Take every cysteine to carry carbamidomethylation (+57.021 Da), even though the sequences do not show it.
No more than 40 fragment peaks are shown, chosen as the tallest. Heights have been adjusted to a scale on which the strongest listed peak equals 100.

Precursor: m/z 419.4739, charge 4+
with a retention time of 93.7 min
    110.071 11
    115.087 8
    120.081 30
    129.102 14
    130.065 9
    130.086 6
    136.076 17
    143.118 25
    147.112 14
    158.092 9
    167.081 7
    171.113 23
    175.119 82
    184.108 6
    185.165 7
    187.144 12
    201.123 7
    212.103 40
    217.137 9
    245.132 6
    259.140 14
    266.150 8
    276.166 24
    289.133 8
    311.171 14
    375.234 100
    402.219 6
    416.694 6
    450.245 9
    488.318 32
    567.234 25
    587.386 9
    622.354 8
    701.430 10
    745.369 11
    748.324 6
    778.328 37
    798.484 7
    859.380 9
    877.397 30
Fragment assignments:
y1 +R: 175.119
y2 +T: 276.166
y3 +V: 375.234
y4 +I: 488.318
y5 +V: 587.386
y6 +N: 701.430
y7 +P: 798.484
b2 +VA: 171.113
b6: 567.234
b8 +PN: 778.328
b9 +V: 877.397
y1-NH3: 158.092
y2-NH3: 259.140
b9-H2O: 859.380
a2: 143.118
int. PN-CO: 184.108
int. VT: 201.123
int. PN: 212.103
int. PNV: 311.171
What it could be: {"VAVSADPNVPNVIVTR plus an aluminium ion in place of three protons (+23.958 Da), site not determined": 0.90}
Source protein: Rho GDP-dissociation inhibitor 1 (Arhgdia, Q99PT1)
Residues: 59-74
Observed mass: 1673.866 Da

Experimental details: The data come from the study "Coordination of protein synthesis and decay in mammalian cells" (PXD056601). Organism: Mus musculus. The protein sample was treated with trypsin for digestion. Fragmentation was carried out by HCD, with Orbitrap Exploris 480 as the instrument.